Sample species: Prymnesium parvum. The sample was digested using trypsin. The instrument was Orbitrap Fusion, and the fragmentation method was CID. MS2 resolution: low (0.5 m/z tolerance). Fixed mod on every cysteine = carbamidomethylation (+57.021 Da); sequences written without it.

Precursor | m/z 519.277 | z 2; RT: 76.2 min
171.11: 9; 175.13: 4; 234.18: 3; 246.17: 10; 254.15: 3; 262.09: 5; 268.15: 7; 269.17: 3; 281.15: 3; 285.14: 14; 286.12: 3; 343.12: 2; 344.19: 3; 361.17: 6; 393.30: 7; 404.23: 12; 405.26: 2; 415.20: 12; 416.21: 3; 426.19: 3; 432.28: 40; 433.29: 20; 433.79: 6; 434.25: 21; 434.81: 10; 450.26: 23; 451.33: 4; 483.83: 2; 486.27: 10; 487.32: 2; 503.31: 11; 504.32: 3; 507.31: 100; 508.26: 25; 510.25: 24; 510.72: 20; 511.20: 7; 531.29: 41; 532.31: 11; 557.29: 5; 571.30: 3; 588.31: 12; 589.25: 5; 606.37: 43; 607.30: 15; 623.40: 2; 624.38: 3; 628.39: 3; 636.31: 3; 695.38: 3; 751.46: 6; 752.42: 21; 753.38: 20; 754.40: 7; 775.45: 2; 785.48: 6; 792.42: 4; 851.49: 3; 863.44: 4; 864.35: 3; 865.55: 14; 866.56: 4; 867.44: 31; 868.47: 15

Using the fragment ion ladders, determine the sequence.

The precursor sits at m/z 519.277 with charge 2+, so the neutral mass is 1036.539 Da.

Starting from water plus a proton (19.018), the y series reads from the C-terminus:
y1 175.13: +156.11 = R
y2 246.17: +71.04 = A
y3 393.30: +147.13 = F
y4 450.26: +56.96 = G
y5 507.31: +57.05 = G
y6 606.37: +99.06 = V
y7 753.38: +147.01 = F
y8 867.44: +114.06 = N
Remainder from the last y ion to MH+: 170.11 = a gap that fits A + V, or G + L/I (order open)

b ladder from the N-terminus, baseline proton = 1.007:
b2 171.11: +170.10 = a gap that fits A + V, or G + L/I (order open)
b3 285.14: +114.03 = N
b5 531.29: +246.15 = a gap that fits D + M, or F + V, or M(+15.99) + V (order open)
b6 588.31: +57.02 = G
b8 792.42: +204.11 = a gap that fits F + G, or G + M(+15.99) (order open)
b9 863.44: +71.02 = A
Gap between the last b ion and the whole peptide (MH+, less water): 156.10 = R

Sequence with mass gaps: [gap 170.10]NFVGGFAR.

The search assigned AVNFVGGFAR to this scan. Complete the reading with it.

170.10 = AV (calculated 170.106)
Peptide mass: 1036.545 Da (calculated).

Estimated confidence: 0.99
Peak assignments: b2 (171.11), y1 (175.13), y2 (246.17), y5++ (254.15), b3-NH3 (268.15), b3 (285.14), y3 (393.30), a4 (404.23), b4-NH3 (415.20), b4-NH3 iso1 (416.21), b4 or y4-H2O (432.28), y8++ (434.25), y4 (450.26), y4 iso1 (451.33), y9++ (483.83), a5 (503.31), y5 (507.31), y5 iso1 (508.26), parent-H2O++ (510.25), b5 (531.29), b5 iso1 (532.31), b6-NH3 (571.30), b6 (588.31), y6 (606.37), y6 iso1 (607.30), b7-NH3 (628.39), y7 (753.38), y7 iso1 (754.40), b8-NH3 (775.45), b8 (792.42), b9 (863.44), y8 (867.44), y8 iso1 (868.47)